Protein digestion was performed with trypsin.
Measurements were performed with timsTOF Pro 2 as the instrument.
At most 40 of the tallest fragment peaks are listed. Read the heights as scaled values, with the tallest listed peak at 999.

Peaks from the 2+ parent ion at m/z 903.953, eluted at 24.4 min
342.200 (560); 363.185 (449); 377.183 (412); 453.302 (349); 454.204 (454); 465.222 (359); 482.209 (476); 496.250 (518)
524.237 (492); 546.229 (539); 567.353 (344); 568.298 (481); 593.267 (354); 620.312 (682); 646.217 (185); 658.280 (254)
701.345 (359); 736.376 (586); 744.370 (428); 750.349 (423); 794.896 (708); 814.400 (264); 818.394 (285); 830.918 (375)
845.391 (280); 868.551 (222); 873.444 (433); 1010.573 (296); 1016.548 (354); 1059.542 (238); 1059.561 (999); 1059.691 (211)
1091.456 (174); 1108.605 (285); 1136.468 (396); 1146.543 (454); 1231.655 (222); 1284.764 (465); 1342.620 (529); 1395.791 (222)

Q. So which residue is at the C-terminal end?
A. R = arginine.

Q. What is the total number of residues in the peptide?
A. Peptide length = 17 residues.

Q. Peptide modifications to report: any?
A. Negative.

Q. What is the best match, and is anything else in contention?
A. FATGFSHPLTQSAVMGR (very high, 99%)

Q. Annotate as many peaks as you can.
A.
m/z 363.185: y3
m/z 377.183: b4
m/z 593.267: b6-H2O
m/z 620.312: y6
m/z 744.370: y14++
m/z 794.896: y15++
m/z 845.391: b8
m/z 1059.542: b10
m/z 1059.561: y10

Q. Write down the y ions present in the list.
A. y3, y6, y10, y14 and y15.

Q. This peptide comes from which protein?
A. Cytochrome b-245 chaperone 1 (Cybc1, Q3TYS2), residues 130 to 146.